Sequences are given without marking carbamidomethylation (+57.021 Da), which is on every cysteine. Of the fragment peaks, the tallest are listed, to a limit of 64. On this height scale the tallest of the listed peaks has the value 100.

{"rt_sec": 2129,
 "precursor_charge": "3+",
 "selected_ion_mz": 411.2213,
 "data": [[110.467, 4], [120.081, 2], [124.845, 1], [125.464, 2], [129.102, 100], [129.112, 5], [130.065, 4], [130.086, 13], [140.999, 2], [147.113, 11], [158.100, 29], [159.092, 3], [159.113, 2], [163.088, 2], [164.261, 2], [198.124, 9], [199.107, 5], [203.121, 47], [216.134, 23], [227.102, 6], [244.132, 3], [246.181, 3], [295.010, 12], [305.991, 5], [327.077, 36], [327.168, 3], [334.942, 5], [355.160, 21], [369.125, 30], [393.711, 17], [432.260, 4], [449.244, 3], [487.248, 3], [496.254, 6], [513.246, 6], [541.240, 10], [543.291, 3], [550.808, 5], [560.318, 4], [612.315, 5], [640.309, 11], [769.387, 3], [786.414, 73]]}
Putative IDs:
#1 MVSKPEQWVK, probability 99%
Calculated mass: 1230.6431 Da
Explained intensity: 61%
Order not fixed by the main ion series: V2-K4
Ions assigned:
y_1-H2O: 129.102
y_1-NH3: 130.086
y_1: 147.113
W immonium: 159.092
a_2: 203.121
y_2: 246.181
int(PEQ): 355.160
y_6 2+: 393.711
y_3: 432.260
y_7-NH3 2+: 449.244
int(PEQW): 541.240
b_5: 543.291
y_9 2+: 550.808
y_4: 560.318
int(PEQWV): 640.309
y_6-NH3: 769.387
y_6: 786.414

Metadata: The analysed material came from Homo sapiens. Ion dissociation was performed by HCD.